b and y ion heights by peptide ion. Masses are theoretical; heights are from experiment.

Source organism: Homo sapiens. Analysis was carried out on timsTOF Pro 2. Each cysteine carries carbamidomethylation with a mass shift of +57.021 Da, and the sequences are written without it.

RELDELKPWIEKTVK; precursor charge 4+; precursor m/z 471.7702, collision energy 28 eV
	286.151|247 <b2>
	347.229|367 <y3>
	399.235|357 <b3>
	475.324|254 <y4>
	491.272|256 <b8++>
	500.795|360 <y8++>
	514.262|999 <b4>
	564.842|216 <y9++>
	584.311|374 <b9++>
	604.366|291 <y5>
	621.384|118 <y10++>
	643.305|623 <b5>
	685.906|306 <y11++>
	705.375|313 <b11++>
	717.451|465 <y6>
	743.419|172 <y12++>
	756.389|315 <b6>
	769.422|176 <b12++>
	819.946|214 <b13++>
	869.480|207 <b14++>
	884.484|392 <b7>
	903.530|183 <y7>
	1000.583|148 <y8>

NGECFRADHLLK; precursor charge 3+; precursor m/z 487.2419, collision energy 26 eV
	260.197|261 <y2>
	373.281|332 <y3>
	500.290|151 <y8++>
	510.340|345 <y4>
	544.222|283 <b9++>
	580.306|999 <y9++>
	625.367|185 <y5>
	644.827|184 <y10++>
	657.306|219 <b11++>
	673.338|694 <y11++>
	696.404|112 <y6>
	1087.437|97 <b9>

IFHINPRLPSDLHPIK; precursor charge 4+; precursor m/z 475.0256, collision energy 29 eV
	260.197|557 <y2>
	357.250|654 <y3>
	398.219|345 <b3>
	439.753|648 <b7++>
	511.303|999 <b4>
	607.393|581 <y5>
	625.346|321 <b5>
	636.875|527 <y11++>
	645.851|557 <b11++>
	693.896|551 <y12++>
	702.393|648 <b12++>
	809.452|242 <y7>
	906.504|394 <y8>
	991.584|369 <b8>
	1290.695|151 <b11>

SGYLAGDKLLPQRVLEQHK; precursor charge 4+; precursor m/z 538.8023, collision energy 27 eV
	308.124|440 <b3>
	412.230|337 <y3>
	421.208|397 <b4>
	453.240|331 <b9++>
	549.267|245 <b6>
	567.823|999 <y9++>
	622.338|515 <b12++>
	624.365|570 <y10++>
	654.357|89 <y5>
	680.907|397 <y11++>
	744.954|475 <y12++>
	749.922|55 <b14++>
	753.425|130 <y6>
	792.389|213 <b8>
	802.468|253 <y13++>
	830.978|213 <y14++>
	866.497|423 <y15++>
	905.473|297 <b9>
	1004.571|181 <y17++>
	1018.557|95 <b10>
	1134.638|242 <y9>

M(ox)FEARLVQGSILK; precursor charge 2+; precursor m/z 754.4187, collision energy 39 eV
	260.197|413 <y2>
	373.281|311 <y3>
	424.154|606 <b3>
	460.313|627 <y4>
	517.334|617 <y5>
	645.393|296 <y6>
	744.461|443 <y7>
	857.545|117 <y8>
	863.444|999 <b7>
	991.503|153 <b8>
	1048.524|275 <b9>
	1084.684|301 <y10>
	1135.556|219 <b10>
	1213.726|229 <y11>
	1248.641|280 <b11>
	1361.725|540 <b12>

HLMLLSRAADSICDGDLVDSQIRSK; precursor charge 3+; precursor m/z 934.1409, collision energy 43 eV
	251.150|550 <b2>
	497.287|508 <b9++>
	554.800|143 <b10++>
	598.316|487 <b11++>
	609.328|294 <y11++>
	718.421|332 <y6>
	734.874|999 <b13++>
	803.399|407 <y14++>
	820.898|609 <b15++>
	833.448|445 <y7>
	846.915|290 <y15++>
	851.492|315 <b7>
	878.411|428 <b16++>
	932.516|365 <y8>
	934.953|139 <b17++>
	993.566|302 <b9>
	1153.574|529 <y21++>
	1195.625|105 <b11>
	1217.648|357 <y11>
	1275.636|399 <y23++>
	1332.178|222 <y24++>
	1332.675|285 <y12>

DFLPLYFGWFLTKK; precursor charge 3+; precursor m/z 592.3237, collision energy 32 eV
	263.103|999 <b2>
	489.340|612 <y4>
	595.324|619 <y9++>
	636.408|746 <y5>
	651.866|844 <y10++>
	700.392|661 <y11++>
	756.934|760 <y12++>
	879.509|591 <y7>
	1026.577|577 <y8>
	1189.641|450 <y9>
	1302.724|197 <y10>
	1399.777|197 <y11>

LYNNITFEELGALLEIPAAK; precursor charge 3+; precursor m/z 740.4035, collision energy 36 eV
	218.150|190 <y2>
	277.155|197 <b2>
	289.187|151 <y3>
	371.229|110 <y7++>
	386.240|999 <y4>
	391.198|135 <b3>
	427.771|241 <y8++>
	499.324|355 <y5>
	505.241|146 <b4>
	548.342|124 <y11++>
	618.325|225 <b5>
	628.366|753 <y6>
	719.372|110 <b6>
	741.451|933 <y7>
	801.443|89 <y15++>
	854.535|413 <y8>
	866.441|105 <b7>
	925.572|145 <y9>
	972.028|170 <y18++>
	982.593|149 <y10>
	995.483|112 <b8>
	1095.677|272 <y11>
	1124.526|389 <b9>
	1224.720|93 <y12>
	1237.610|51 <b10>
	1294.631|118 <b11>
	1353.762|52 <y13>
	1365.668|77 <b12>
	1478.753|115 <b13>
	1591.837|66 <b14>
	1601.879|93 <y15>